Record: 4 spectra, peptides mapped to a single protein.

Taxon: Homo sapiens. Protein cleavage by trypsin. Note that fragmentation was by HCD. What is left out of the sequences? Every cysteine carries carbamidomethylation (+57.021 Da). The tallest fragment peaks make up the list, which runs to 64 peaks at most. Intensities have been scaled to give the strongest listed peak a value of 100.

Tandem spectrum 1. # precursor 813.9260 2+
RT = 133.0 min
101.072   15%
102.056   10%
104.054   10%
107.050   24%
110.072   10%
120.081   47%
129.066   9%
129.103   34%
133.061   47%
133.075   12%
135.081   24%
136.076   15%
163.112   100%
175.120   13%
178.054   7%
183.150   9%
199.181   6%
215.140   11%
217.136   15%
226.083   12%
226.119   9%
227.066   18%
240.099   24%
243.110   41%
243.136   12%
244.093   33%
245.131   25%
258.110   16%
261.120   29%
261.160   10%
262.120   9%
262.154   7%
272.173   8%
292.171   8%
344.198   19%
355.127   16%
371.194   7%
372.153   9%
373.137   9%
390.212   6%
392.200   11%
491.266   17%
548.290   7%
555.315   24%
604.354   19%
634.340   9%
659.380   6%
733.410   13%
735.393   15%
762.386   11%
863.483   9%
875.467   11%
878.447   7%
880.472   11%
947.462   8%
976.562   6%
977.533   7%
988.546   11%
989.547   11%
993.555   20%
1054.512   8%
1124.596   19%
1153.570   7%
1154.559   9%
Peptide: FNKPFVFLMIEQN (99%)
Peaks accounted for:
mz,ion
133.06,y1
261.12,y2
262.12,b2
390.21,b3
634.34,b5
733.41,b6
880.47,b7
993.56,b8
1124.60,b9
243.11,y2-H2O
244.09,y2-NH3
372.15,y3-H2O
373.14,y3-NH3
344.20,internal PFV
371.19,internal IEQ
392.20,internal FLM
491.27,internal PFVF
604.35,internal PFVFL
735.39,internal PFVFLM
101.07,imm. Q
102.06,imm. E
104.05,imm. M
120.08,imm. F

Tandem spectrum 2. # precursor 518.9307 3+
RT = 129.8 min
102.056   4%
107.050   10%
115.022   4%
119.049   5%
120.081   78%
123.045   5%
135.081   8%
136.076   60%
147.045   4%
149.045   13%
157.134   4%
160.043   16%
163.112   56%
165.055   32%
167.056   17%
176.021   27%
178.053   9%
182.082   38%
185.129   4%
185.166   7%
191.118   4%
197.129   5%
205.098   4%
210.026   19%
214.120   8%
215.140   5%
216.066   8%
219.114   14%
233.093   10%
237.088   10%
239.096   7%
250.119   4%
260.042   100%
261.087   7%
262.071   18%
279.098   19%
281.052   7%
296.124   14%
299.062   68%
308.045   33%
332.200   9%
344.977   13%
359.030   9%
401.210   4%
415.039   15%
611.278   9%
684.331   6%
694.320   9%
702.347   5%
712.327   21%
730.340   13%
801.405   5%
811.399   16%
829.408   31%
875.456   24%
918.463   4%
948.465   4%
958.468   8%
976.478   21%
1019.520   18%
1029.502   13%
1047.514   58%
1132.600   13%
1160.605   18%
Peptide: ELDRDTVFALVNY (99%)
Peaks accounted for:
mz,ion
182.08,y1
296.12,y2
730.34,b6
829.41,b7
976.48,b8
1047.51,b9
1160.61,b10
279.10,y2-NH3
611.28,b5-H2O
712.33,b6-H2O
811.40,b7-H2O
958.47,b8-H2O
1029.50,b9-H2O
102.06,a1
215.14,a2
702.35,a6
1019.52,a9
1132.60,a10
332.20,internal FAL
120.08,imm. F
136.08,imm. Y

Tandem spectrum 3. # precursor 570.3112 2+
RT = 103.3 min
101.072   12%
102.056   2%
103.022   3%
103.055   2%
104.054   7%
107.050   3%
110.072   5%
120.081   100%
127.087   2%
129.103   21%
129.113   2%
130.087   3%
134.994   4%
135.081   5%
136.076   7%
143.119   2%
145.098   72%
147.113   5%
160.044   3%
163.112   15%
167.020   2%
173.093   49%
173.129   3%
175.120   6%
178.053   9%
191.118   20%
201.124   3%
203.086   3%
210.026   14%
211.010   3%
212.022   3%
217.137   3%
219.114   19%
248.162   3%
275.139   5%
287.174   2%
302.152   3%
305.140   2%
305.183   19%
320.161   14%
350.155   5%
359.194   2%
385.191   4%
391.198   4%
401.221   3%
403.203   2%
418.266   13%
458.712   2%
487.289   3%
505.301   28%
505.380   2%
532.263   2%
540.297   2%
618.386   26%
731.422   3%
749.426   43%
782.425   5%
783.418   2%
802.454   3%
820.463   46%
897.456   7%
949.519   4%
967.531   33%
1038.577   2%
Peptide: TAFAMLSLGTK (99%)
Peaks accounted for:
mz,ion
147.11,y1
248.16,y2
305.18,y3
418.27,y4
505.30,y5
618.39,y6
749.43,y7
820.46,y8
967.53,y9
1038.58,y10
173.09,b2
320.16,b3
391.20,b4
129.10,y1-H2O
130.09,y1-NH3
287.17,y3-H2O
487.29,y5-H2O
731.42,y7-H2O
802.45,y8-H2O
949.52,y9-H2O
302.15,b3-H2O
145.10,a2
173.13,internal LS-CO
191.12,internal AF-CO
201.12,internal LS
203.09,internal AM
219.11,internal AF
350.16,internal FAM
359.19,internal SLGT
403.20,internal AMLS
104.05,imm. M
120.08,imm. F

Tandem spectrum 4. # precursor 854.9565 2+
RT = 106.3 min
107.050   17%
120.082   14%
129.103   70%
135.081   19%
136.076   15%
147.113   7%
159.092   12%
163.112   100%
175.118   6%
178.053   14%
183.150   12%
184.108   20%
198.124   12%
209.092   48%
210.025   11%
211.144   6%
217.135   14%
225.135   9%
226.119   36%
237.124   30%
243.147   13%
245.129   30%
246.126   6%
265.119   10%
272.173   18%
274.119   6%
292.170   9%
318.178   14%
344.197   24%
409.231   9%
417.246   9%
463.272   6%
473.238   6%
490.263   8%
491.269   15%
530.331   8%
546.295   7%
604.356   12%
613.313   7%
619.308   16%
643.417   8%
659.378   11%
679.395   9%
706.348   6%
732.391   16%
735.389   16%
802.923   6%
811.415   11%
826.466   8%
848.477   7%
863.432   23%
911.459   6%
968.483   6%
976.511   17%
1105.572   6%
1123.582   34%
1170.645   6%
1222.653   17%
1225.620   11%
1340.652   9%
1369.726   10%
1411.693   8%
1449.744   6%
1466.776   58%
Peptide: NKPFVFLMIEQNTK (99%)
Peaks accounted for:
mz,ion
147.11,y1
490.26,y4
619.31,y5
732.39,y6
863.43,y7
976.51,y8
1123.58,y9
1222.65,y10
1369.73,y11
1466.78,y12
243.15,b2
129.10,y1-H2O
344.20,y3-H2O
473.24,y4-NH3
1105.57,y9-H2O
1449.74,y12-NH3
225.14,b2-H2O
226.12,b2-NH3
491.27,internal PFVF
735.39,internal PFVFLM
120.08,imm. F

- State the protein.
  Alpha-1-antitrypsin (SERPINA1, P01009).

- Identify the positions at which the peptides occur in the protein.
  TAFAMLSLGTK (83-93), ELDRDTVFALVNY (199-211), FNKPFVFLMIEQN (390-402), NKPFVFLMIEQNTK (391-404).

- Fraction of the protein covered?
  covered=39; length=418 residues; coverage=9%